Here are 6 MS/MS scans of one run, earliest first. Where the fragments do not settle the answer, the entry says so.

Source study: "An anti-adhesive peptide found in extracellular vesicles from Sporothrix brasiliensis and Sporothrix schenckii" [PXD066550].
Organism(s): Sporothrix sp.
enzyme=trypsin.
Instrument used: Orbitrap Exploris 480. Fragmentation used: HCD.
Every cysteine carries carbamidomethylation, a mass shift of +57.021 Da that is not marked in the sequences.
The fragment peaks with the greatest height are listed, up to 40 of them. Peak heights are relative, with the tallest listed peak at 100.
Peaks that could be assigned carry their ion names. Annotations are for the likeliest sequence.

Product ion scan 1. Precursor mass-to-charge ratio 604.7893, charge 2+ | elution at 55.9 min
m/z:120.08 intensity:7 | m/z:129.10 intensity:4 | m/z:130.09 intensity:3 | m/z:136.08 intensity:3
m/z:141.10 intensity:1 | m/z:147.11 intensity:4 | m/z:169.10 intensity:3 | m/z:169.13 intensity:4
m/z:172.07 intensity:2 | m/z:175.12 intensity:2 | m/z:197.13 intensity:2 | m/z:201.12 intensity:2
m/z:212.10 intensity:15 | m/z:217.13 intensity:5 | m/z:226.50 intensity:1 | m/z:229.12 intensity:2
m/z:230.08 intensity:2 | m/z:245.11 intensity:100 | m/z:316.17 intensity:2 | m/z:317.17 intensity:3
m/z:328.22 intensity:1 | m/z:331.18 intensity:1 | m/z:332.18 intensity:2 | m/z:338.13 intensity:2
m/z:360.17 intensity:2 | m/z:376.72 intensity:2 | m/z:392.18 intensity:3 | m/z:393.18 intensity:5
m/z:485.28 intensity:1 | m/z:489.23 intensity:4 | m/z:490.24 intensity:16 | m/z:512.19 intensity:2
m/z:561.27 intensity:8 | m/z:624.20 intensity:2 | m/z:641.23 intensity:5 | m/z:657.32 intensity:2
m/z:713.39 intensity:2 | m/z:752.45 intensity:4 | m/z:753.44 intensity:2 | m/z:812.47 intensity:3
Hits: none found

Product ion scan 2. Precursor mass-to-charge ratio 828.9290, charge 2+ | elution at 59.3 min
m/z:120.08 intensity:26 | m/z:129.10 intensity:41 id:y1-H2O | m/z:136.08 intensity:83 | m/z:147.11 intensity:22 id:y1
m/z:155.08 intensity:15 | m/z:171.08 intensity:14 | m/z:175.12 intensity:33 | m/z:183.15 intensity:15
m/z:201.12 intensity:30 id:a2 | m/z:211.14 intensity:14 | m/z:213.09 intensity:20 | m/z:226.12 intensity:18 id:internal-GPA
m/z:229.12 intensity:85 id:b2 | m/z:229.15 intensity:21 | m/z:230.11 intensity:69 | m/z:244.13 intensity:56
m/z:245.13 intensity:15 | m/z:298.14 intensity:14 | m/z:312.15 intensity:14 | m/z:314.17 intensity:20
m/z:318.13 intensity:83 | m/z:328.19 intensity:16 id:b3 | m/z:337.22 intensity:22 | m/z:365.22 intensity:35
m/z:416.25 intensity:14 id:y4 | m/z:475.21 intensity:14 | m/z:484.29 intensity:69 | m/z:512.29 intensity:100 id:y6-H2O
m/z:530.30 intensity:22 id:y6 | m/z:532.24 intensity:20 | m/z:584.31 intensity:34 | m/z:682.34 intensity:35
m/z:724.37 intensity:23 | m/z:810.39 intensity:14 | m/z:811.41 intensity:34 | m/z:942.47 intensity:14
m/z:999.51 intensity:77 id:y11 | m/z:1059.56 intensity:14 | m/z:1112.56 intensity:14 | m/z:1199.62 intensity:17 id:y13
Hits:
1) VEVESIGLPSDGGPATK via the M+1 peak (0.85)
Stretches of unproven order: V1-E2, S5-I6, G7-D11, P14-T16

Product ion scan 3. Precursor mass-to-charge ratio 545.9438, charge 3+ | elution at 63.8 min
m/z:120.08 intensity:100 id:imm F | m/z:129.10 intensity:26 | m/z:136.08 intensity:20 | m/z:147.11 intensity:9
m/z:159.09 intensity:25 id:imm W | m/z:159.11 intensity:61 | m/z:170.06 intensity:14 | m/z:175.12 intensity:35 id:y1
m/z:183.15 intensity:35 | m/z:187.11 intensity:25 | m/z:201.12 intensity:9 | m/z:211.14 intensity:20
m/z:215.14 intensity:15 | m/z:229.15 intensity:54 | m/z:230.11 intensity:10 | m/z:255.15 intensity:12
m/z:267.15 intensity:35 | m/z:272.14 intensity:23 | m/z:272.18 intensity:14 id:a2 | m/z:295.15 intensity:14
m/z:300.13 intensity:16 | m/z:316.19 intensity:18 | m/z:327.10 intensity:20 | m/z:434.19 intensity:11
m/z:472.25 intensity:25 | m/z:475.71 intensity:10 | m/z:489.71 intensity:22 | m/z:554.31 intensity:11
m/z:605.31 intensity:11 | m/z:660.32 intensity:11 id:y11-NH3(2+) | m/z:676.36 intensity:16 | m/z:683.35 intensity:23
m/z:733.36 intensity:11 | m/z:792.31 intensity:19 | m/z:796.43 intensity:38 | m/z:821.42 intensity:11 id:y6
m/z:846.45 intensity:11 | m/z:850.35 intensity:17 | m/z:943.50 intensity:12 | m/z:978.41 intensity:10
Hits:
1) WLQSN(deam)GKEEQLFR (0.35)

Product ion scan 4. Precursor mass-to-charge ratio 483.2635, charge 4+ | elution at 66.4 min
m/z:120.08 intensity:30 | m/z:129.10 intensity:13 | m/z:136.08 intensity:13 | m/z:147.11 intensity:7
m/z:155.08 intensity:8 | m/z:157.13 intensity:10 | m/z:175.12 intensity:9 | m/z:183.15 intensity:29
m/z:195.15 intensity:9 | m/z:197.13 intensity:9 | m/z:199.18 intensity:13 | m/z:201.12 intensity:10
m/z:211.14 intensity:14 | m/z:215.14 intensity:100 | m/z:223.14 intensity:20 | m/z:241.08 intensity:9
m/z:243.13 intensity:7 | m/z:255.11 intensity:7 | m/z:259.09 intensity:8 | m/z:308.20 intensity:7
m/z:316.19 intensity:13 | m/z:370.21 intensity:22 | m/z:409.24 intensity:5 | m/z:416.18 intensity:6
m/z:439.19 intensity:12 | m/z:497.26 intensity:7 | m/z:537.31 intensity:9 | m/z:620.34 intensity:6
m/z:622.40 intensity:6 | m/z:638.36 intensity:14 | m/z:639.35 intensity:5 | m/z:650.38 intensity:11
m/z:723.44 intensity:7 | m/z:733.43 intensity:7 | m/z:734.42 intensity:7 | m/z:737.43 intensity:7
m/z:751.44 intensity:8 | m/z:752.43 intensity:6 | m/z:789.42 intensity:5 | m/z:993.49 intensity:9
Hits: no confident match

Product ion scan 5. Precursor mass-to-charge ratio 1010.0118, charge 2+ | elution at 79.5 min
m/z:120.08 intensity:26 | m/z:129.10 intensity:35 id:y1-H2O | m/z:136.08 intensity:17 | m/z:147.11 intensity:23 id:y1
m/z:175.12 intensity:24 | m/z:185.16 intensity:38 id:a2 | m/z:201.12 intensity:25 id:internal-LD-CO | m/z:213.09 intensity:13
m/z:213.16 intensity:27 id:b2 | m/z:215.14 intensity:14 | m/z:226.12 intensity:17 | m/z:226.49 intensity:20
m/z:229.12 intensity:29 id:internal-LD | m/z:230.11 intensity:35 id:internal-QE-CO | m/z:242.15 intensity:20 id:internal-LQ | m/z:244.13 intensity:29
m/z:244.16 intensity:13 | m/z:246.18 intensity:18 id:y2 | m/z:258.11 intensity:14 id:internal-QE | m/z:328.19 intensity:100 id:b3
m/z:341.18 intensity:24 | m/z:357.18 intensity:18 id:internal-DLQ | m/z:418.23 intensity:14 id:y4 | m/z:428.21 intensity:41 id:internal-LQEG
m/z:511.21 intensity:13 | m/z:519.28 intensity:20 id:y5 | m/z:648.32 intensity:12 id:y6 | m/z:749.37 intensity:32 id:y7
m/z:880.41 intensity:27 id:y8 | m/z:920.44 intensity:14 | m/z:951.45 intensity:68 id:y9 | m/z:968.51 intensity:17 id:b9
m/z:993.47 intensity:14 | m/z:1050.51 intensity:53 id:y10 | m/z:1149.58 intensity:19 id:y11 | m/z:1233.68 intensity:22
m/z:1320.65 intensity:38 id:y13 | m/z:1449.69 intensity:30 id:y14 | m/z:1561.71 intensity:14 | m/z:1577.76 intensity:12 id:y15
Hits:
1) VLDLQEGNVVAMTETGDVK via the M+1 peak (0.99)
Stretches of unproven order: V1-L2, G7-N8, G16-D17

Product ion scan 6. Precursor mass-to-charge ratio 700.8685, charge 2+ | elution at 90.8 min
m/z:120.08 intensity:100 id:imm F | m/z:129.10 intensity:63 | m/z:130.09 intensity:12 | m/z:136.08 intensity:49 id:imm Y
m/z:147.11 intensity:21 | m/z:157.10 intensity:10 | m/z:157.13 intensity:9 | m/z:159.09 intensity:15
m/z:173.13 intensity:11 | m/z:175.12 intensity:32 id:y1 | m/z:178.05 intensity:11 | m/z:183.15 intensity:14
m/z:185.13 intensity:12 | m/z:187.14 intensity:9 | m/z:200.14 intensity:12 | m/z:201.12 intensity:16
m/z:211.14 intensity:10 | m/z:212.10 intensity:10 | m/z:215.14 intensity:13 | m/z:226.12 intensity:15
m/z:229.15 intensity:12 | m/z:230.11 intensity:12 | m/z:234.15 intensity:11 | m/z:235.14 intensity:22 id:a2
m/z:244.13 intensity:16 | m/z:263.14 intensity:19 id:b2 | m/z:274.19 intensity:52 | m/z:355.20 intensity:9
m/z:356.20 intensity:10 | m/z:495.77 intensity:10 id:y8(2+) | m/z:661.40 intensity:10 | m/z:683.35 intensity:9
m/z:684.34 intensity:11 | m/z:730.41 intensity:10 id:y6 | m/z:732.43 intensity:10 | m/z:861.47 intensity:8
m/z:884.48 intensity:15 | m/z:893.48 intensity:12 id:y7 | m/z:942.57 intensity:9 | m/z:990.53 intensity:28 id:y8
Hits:
1) VYFPYDVDIIR via the M+1 peak (0.99)
Stretches of unproven order: V1-Y2, D6-I10